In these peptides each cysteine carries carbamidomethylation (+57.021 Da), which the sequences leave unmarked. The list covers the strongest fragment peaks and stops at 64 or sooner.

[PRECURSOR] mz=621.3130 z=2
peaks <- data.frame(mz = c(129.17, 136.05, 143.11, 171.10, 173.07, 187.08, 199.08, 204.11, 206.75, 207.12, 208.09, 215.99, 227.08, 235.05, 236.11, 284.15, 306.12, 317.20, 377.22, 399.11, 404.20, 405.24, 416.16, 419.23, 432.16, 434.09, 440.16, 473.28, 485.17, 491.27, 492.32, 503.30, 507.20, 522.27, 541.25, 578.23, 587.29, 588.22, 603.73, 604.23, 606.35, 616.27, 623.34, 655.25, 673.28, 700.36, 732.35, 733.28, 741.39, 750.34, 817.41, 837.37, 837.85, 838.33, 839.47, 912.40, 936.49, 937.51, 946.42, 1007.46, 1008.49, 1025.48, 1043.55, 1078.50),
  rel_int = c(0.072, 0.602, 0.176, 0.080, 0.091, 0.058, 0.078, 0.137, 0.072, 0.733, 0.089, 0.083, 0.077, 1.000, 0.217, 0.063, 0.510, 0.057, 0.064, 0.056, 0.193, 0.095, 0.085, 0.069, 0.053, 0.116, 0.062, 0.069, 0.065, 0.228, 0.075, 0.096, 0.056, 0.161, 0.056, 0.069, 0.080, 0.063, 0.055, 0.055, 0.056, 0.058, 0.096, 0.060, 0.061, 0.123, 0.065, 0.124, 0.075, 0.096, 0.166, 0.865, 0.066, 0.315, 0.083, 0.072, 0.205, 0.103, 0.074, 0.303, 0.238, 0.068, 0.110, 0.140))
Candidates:
* YAAVSQMSSLGK (0.99)
Mass error: -0.6 ppm
Matched intensity: 55%
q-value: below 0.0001
From protein: PBS lyase HEAT-like repeat (Tery_2239, Q112V6)
Fragment assignments:
235.05 → b2
837.37 → y8
207.12 → a2
306.12 → b3
1007.46 → y10
1008.49 → y10 M+1
491.27 → y5
936.49 → y9
404.20 → y4
1078.50 → y11
204.11 → y2
733.28 → b7-H2O or y7-NH3
937.51 → y9 M+1
750.34 → y7
419.23 → y8²⁺
473.28 → y5-H2O
732.35 → y7-H2O
377.22 → a4
187.08 → y2-NH3
317.20 → y3
604.23 → y6-H2O

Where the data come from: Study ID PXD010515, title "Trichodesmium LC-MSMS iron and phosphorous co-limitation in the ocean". Origin (species): Trichodesmium erythraeum IMS101. Conditions of this sample: strain: IMS101. enzyme=trypsin. The mass spectrometer used for acquisition was Orbitrap Fusion. Fragments were measured at unit resolution, so match them within 0.5 m/z.